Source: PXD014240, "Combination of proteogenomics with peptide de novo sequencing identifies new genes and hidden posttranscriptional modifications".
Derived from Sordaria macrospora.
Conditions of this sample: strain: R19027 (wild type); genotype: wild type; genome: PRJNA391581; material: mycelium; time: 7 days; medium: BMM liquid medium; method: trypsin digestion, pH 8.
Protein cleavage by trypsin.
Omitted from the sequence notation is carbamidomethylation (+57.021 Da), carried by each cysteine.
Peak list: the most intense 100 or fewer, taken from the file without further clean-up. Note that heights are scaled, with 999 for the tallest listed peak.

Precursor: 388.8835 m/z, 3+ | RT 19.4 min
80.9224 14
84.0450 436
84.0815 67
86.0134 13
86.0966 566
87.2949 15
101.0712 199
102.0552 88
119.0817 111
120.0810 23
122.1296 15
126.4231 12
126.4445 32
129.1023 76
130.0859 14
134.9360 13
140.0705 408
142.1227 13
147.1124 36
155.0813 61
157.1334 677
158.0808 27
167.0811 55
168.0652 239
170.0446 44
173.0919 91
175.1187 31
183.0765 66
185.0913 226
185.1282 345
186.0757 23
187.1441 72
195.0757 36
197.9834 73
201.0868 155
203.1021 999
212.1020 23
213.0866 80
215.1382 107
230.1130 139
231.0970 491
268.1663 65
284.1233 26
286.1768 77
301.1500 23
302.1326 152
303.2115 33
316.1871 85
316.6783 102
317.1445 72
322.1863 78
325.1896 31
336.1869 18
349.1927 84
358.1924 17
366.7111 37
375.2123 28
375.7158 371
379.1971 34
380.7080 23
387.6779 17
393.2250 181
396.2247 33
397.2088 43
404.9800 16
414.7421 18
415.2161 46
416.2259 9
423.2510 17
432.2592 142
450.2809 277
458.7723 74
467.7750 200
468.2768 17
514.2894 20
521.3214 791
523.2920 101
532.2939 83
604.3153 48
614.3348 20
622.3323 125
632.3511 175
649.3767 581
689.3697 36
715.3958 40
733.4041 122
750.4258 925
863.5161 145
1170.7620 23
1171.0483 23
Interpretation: TEALTQAFRK
Chance of being right: 0.99
Elemental formula: C51H85N15O16
Theoretical neutral mass: 1163.6299 Da
Precursor mass error: -1.0 ppm
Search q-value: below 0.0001
Organism: Sordaria macrospora
Measured neutral mass: 1163.629 Da
Order not shown by the fragments: none
Peak assignments: 147.1124: y1 | 303.2115: y2 | 450.2809: y3 | 521.3214: y4 | 649.3767: y5 | 325.1896: y5(2+) | 750.4258: y6 | 375.7158: y6(2+) | 863.5161: y7 | 432.2592: y7(2+) | 467.7750: y8(2+) | 532.2939: y9(2+) | 231.0970: b2 | 302.1326: b3 | 415.2161: b4 | 129.1023: y1-18 | 130.0859: y1-17 | 632.3511: y5-17 | 316.6783: y5-17(2+) | 733.4041: y6-17 | 366.7111: y6-18(2+) | 423.2510: y7-18(2+) | 458.7723: y8-18(2+) | 523.2920: y9-18(2+) | 213.0866: b2-18 | 284.1233: b3-18 | 397.2088: b4-18 | 203.1021: a2 | 157.1334: int AL-28 | 173.0919: int EA-28 | 183.0765: int EA-18 | 185.1282: int AL | 187.1441: int LT-28 | 201.0868: int EA | 212.1020: int TQ-18 | 215.1382: int LT | 230.1130: int TQ | 268.1663: int ALT-18 | 286.1768: int ALT | 301.1500: int TQA | 375.2123: int AFR | 84.0450: Imm-E-18 | 84.0815: Imm-K-17 | 86.0966: Imm-L/I | 101.0712: Imm-Q | 102.0552: Imm-E | 120.0810: Imm-F | 468.2768: y8(2+)+i